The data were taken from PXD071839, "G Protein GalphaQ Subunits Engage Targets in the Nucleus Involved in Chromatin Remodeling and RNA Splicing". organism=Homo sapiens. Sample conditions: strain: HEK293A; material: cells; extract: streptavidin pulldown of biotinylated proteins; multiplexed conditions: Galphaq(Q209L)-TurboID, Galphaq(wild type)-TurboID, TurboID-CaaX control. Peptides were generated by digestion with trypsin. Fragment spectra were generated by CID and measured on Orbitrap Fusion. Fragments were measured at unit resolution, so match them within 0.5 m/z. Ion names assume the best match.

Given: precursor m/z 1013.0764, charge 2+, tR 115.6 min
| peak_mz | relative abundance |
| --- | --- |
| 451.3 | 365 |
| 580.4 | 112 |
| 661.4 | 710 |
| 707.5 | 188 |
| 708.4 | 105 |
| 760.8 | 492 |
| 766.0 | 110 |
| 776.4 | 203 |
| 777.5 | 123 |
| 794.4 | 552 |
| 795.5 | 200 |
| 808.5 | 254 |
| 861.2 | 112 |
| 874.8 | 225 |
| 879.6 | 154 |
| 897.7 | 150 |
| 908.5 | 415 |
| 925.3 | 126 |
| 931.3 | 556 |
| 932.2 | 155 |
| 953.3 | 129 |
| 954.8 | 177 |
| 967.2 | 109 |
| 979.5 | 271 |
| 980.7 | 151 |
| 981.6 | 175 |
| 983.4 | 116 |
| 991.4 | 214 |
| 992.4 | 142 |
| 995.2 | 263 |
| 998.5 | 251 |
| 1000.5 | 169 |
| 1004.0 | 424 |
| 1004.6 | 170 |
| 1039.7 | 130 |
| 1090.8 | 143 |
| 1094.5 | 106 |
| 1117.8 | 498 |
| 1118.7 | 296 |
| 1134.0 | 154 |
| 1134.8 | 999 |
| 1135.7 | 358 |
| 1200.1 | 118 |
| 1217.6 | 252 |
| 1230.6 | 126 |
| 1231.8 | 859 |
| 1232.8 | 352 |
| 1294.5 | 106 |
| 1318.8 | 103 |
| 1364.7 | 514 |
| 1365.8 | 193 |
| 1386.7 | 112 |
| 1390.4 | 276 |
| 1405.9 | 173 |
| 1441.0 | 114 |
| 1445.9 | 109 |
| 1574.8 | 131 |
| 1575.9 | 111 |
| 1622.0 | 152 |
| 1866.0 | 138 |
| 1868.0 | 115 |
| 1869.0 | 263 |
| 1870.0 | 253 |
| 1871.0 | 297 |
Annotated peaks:
m/z 451.3: y1 +K[+304.2071]
m/z 661.4: y3 +PL
m/z 808.5: y4 +F
m/z 879.6: y5 +A
m/z 1134.8: y8 +PGT
m/z 1231.8: y9 +P
m/z 1318.8: y10 +S
m/z 1405.9: y11 +S
m/z 1622.0: y13 +SE
m/z 707.5: b4
m/z 794.4: b5 +S
m/z 1217.6: b10
m/z 1364.7: b11 +F
m/z 1574.8: b13 +PL
m/z 776.4: b5-H2O
m/z 1004.0: prec-H2O²⁺
m/z 708.4: b4 M+1
m/z 777.5: b5-H2O M+1
m/z 795.5: b5 M+1
m/z 1135.7: y8 M+1
m/z 1232.8: y9 M+1
m/z 1365.8: b11 M+1
m/z 1575.9: b13 M+1
Best hit: [+304.2071]-VSESSPPGTAFPLK[+304.2071] (confident, 99%)
Mods: a TMTpro tag on the N-terminus and a TMTpro tag on K14; Calculated mass: 2024.1439 Da; Explained intensity: 48%; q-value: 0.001; Precursor neutral mass: 2024.138 Da